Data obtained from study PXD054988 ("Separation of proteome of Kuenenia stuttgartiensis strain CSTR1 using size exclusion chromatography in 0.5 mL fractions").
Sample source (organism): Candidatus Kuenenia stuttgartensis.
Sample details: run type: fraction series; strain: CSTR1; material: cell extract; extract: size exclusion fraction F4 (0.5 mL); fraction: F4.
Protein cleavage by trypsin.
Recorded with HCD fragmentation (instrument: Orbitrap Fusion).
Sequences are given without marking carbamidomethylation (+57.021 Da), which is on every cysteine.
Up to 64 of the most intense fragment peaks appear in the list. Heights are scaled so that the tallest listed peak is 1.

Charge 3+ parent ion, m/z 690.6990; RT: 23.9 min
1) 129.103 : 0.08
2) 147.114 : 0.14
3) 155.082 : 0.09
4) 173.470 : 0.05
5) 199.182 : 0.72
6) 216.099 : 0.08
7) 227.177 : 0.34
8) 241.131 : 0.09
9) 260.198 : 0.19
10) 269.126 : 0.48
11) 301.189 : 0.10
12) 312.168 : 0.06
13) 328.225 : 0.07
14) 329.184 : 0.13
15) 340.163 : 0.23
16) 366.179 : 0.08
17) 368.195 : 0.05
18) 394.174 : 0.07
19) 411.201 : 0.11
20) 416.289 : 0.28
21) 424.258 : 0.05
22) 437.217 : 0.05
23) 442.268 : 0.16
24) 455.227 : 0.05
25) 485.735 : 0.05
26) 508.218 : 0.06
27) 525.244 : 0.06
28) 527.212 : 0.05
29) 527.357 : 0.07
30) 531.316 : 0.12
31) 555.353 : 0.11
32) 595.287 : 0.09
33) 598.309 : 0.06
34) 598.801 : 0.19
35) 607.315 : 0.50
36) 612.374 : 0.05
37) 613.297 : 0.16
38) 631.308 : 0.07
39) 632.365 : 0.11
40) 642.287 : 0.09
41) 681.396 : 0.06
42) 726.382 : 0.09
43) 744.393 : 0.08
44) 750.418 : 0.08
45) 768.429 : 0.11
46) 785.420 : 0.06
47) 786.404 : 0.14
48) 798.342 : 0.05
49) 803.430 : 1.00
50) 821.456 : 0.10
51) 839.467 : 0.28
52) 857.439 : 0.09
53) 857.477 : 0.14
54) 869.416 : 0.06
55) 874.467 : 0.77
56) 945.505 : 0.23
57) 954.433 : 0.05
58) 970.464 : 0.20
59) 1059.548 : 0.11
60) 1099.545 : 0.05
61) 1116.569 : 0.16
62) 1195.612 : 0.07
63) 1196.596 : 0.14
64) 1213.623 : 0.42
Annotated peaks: [(803.430, "y8"), (874.467, "y9"), (199.182, "a2"), (607.315, "y13++"), (269.126, "int PGN"), (1213.623, "y13"), (227.177, "b2"), (839.467, "b10-H2O"), (416.289, "y4"), (945.505, "y10"), (340.163, "int APGN"), (598.801, "y13-NH3++"), (260.198, "y2"), (1116.569, "y12"), (442.268, "b5"), (857.477, "b10"), (1196.596, "y13-NH3"), (786.404, "y8-NH3"), (147.114, "y1"), (329.184, "int ITGG"), (531.316, "y5"), (632.365, "y6"), (411.201, "int PGNAA"), (555.353, "b6"), (768.429, "b9-H2O"), (1059.548, "y11"), (857.439, "y9-NH3"), (155.082, "int PG"), (216.099, "int TGG"), (129.103, "y1-H2O"), (1195.612, "y13-H2O"), (527.357, "a6"), (328.225, "b3"), (525.244, "int PGNAAN"), (598.309, "y13-H2O++"), (785.420, "y8-H2O"), (681.396, "b8-H2O"), (424.258, "b5-H2O"), (1099.545, "y12-NH3"), (612.374, "b7")]
Interpretation: LITGGLGSSAPGNAANGTDGVLK
Confidence: firm, 99%
Precursor error: -0.1 ppm | Intensity explained: 81% | Bonds covered: 16 of 22 | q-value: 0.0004 | Organism: Kuenenia stuttgartiensis | Observed mass: 2069.075 Da | Residues the ladder does not order: S8-A10, N16-G17, G20-V21